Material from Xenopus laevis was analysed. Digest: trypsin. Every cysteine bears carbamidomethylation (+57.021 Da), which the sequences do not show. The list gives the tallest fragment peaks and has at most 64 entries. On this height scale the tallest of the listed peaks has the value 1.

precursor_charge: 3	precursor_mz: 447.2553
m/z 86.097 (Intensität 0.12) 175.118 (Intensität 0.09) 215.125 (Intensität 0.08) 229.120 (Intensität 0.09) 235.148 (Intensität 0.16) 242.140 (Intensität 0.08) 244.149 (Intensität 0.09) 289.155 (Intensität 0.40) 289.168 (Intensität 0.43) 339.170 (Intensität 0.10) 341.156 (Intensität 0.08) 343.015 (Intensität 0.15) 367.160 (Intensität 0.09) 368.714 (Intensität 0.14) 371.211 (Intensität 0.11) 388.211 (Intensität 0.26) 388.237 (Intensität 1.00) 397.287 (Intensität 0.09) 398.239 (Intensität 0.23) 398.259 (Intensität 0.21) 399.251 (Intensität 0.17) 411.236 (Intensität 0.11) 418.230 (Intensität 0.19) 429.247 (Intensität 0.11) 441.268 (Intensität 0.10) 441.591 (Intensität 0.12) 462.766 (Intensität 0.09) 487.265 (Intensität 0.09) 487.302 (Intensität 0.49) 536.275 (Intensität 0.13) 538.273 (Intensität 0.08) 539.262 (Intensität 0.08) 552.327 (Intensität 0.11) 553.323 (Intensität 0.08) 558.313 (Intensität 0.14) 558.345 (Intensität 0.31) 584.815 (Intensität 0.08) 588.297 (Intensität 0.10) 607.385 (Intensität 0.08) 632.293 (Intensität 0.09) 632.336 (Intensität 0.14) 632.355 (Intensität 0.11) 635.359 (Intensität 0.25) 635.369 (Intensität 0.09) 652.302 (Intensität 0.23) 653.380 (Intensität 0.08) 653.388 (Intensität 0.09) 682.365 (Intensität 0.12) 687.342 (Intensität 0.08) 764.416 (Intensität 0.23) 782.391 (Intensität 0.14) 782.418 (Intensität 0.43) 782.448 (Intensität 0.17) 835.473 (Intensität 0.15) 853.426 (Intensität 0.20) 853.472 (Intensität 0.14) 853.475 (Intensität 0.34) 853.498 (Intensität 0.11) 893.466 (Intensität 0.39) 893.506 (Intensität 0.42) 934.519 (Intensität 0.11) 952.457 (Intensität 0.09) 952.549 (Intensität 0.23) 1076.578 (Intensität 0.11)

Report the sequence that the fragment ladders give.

The 3+ precursor ion, m/z 447.2553, has neutral mass 1338.744 Da.

Here is the y series, read from the C-terminus and starting from water plus a proton (19.018):
y1 175.118: +156.100 = R
y? 289.168: +114.050 = perhaps N, or G + G
y? 388.237: +99.069 = V
y? 487.302: +99.065 = V
y? 558.345: +71.043 = A
Gap between the last y ion and the whole peptide (MH+): 781.41 = an unread stretch

b ions, from the N-terminus, starting at a proton (1.007):
b? 398.259: +397.252 = an unread stretch
b? 552.327: +154.068 = a gap consistent with G + P
b? 653.380: +101.053 = T
b? 782.418: +129.038 = E
b? 853.472: +71.054 = A
b? 952.549: +99.077 = V

Result: [397.252 Da][154.068 Da]TEAVV[114.050 Da]R, incomplete where a mass is shown.

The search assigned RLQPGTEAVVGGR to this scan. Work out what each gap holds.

RLQ weighs 397.244, for the gap of 397.252.
PG weighs 154.074, for the gap of 154.068.
GG weighs 114.043, for the gap of 114.050.
Peptide mass: 1338.737 Da (calculated).

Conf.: very high
Matched peaks:
m/z 86.097: imm. L/I
m/z 175.118: y1
m/z 215.125: y2-17
m/z 244.149: y5^2
m/z 289.168: y3
m/z 371.211: y4-17
m/z 388.237: y4
m/z 398.259: b3
m/z 418.230: b8-18^2
m/z 441.268: prec-18^3
m/z 441.591: prec-17^3
m/z 462.766: y10-18^2
m/z 487.302: y5
m/z 552.327: b5
m/z 553.323: b5+i
m/z 558.345: y6
m/z 635.359: b6-18
m/z 653.380: b6
m/z 764.416: b7-18
m/z 782.418: b7
m/z 835.473: b8-18
m/z 853.472: b8
m/z 934.519: b9-18
m/z 952.549: b9